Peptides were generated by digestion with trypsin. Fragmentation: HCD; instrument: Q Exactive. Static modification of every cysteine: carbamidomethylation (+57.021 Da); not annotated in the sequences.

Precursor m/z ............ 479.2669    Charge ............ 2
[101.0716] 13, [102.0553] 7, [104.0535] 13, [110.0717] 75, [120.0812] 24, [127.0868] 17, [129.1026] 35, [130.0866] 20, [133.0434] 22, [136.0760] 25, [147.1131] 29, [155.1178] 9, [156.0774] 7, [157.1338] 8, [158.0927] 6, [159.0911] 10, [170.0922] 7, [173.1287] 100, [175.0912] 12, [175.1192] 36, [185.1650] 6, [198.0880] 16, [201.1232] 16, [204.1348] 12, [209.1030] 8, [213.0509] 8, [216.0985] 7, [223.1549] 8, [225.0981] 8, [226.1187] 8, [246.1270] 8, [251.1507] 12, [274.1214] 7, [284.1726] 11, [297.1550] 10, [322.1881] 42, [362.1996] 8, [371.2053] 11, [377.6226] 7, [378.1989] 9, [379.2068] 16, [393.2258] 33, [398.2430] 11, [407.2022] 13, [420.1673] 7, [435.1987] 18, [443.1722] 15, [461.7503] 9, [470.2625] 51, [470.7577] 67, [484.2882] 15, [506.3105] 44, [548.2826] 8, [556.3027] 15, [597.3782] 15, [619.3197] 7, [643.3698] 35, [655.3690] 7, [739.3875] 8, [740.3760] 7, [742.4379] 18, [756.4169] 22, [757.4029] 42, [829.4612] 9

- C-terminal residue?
  Arginine, written R.

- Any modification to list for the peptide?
  No, nothing to report.

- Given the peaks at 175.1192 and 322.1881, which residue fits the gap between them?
  A gap of 147.0689 fits phenylalanine (F), residue mass 147.0684.

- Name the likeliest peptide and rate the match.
  QSVHLAFR - 99%

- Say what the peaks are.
  110.0717: immonium H | 470.7577: precursor-NH3++ | 470.2625: precursor-H2O++ | 506.3105: y4 | 322.1881: y2 | 175.1192: y1 | 643.3698: y5 | 393.2258: y3 | 120.0812: immonium F | 435.1987: b4-NH3 | 742.4379: y6 | 198.0880: b2-H2O | 101.0716: a1 | 251.1507: HL internal | 297.1550: b3-H2O | 223.1549: HL-CO internal | 548.2826: b5-NH3 | 619.3197: b6-NH3 | 216.0985: b2 | 158.0927: y1-NH3

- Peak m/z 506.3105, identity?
  Ion: y4. m/z: 506.3105. Corresponds to the last 4 residues (LAFR), charge 1+.

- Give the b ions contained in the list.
  b2.

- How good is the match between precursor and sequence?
  The deviation from the calculated m/z of 479.2669 is +0.1 ppm.